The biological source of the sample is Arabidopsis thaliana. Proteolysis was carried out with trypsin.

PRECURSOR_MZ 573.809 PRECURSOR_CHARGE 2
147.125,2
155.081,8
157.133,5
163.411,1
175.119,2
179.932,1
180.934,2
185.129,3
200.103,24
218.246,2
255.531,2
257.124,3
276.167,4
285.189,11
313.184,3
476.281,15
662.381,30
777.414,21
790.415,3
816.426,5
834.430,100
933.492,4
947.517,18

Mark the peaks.
ion	m/z
y1	175.119
y2	276.167
y4	476.281
y6	662.381
y7	777.414
y8	834.430
y9	947.517
b3	200.103
b4	313.184
y8-18	816.426
internal AL-28	157.133
internal AL	185.129

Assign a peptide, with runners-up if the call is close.
AGALGDSVSITR (prob. 99%)